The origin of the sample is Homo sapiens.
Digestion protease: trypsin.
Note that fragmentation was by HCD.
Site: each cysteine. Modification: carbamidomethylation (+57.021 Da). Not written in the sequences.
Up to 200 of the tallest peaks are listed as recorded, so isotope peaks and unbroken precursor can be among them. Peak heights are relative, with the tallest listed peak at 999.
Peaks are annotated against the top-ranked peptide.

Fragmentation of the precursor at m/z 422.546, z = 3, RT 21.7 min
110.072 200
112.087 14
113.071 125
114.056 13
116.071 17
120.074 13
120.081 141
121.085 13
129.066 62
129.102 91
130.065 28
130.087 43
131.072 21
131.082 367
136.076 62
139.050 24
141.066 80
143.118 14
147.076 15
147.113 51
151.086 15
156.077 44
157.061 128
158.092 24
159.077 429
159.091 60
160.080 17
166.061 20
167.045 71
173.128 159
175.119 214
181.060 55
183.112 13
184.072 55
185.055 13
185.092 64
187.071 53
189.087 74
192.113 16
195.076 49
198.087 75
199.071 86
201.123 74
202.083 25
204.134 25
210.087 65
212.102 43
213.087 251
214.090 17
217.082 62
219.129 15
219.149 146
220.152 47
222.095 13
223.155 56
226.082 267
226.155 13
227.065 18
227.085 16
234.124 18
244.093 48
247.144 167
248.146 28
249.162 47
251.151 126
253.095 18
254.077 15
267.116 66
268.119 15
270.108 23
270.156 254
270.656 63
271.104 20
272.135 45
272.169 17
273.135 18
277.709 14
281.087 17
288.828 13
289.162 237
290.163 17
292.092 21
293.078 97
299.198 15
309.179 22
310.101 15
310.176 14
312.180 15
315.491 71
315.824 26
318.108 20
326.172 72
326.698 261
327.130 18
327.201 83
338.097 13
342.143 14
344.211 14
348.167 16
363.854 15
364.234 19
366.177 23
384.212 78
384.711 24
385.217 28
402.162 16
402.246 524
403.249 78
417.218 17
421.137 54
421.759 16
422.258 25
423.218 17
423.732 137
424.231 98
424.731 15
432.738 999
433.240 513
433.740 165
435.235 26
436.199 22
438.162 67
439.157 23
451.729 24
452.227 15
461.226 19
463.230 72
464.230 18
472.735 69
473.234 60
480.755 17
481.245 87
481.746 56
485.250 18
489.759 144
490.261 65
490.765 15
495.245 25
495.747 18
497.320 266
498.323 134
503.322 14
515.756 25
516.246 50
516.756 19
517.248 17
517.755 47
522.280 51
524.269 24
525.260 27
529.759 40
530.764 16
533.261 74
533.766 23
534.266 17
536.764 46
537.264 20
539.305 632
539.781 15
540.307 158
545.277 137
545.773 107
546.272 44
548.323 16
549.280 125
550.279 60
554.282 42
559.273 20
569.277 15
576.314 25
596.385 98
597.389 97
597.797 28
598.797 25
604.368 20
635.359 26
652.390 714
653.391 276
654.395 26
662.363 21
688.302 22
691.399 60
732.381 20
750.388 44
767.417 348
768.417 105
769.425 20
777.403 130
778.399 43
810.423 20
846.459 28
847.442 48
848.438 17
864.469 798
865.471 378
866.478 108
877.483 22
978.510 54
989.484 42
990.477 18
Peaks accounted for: 110.072 [imm(H)] | 112.087 [imm(R-NH3)] | 114.056 [b1+] | 158.092 [y1-NH3+] | 175.119 [y1+] | 184.072 [int SN-H2O] | 185.092 [int PD-CO] | 202.083 [int SN] | 212.102 [int NP] | 213.087 [int PD] | 214.090 [int PD iso1] | 223.155 [int LH-CO] | 251.151 [int LH] | 270.108 [b3-H2O+] | 270.156 [y4++] | 270.656 [y4++ iso1] | 272.135 [y2-NH3+] | 289.162 [y2+] | 290.163 [y2+ iso1] | 326.172 [int PDL] | 326.698 [y5++] | 327.130 [int NPD] | 327.201 [y5++ iso1] | 364.234 [int LHL] | 366.177 [int DLH] | 384.212 [y6++] | 384.711 [y6++ iso1] | 402.162 [b4+] | 402.246 [y3+] | 403.249 [y3+ iso1] | 432.738 [y7++] | 433.240 [y7++ iso1] | 433.740 [y7++ iso2] | 463.230 [int PDLH] | 464.230 [int PDLH iso1] | 480.755 [y8-H2O++] | 481.245 [y8-NH3++] | 481.746 [y8-NH3++ iso1] | 489.759 [y8++] | 490.261 [y8++ iso1] | 490.765 [y8++ iso2] | 522.280 [y4-NH3+] | 524.269 [y9-H2O++] | 539.305 [y4+] | 540.307 [y4+ iso1] | 576.314 [int PDLHL] | 635.359 [y5-NH3+] | 652.390 [y5+] | 653.391 [y5+ iso1] | 654.395 [y5+ iso2] | 750.388 [y6-NH3+] | 767.417 [y6+] | 768.417 [y6+ iso1] | 769.425 [y6+ iso2] | 846.459 [y7-H2O+] | 847.442 [y7-NH3+] | 848.438 [y7-NH3+ iso1] | 864.469 [y7+] | 865.471 [y7+ iso1] | 866.478 [y7+ iso2] | 978.510 [y8+]
Peptide: [+42.0106]-ASSNPDLHLNR (firm, 99%)
Molecular formula: C52H84N18O19; Bonds covered: 9 of 10; Source protein: Tetratricopeptide repeat protein 5 (TTC5, Q8N0Z6); Species: Homo sapiens; Observed mass: 1264.616 Da